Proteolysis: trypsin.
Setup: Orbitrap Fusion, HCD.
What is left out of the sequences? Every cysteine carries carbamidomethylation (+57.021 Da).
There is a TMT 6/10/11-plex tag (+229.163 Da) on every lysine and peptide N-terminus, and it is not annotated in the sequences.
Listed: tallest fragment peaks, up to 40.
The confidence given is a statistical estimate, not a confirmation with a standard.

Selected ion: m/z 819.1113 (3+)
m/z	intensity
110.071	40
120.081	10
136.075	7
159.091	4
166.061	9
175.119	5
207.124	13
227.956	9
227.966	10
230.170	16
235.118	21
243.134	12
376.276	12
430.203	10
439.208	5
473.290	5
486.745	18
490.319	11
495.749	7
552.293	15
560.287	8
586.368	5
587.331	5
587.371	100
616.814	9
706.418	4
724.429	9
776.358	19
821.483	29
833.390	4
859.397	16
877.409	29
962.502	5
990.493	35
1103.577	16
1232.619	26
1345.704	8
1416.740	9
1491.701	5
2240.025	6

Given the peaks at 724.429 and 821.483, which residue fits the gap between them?
Delta = 97.054; match: proline (P) (residue mass 97.053).

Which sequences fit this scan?
#1 QSDSETLLELAAFPHPNK, 99%

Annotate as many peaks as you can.
110.071: imm. H, 120.081: imm. F, 207.124: PH-CO internal, 230.170: whole tag, 235.118: PH internal, 243.134: LE internal, 376.276: y1, 473.290: y2-NH3, 490.319: y2, 560.287: b3, 587.371: y3, 706.418: y4-H2O, 724.429: y4, 776.358: b5, 821.483: y5, 859.397: b6-H2O, 877.409: b6, 962.502: a7, 990.493: b7, 1103.577: b8, 1232.619: b9, 1345.704: b10, 1416.740: b11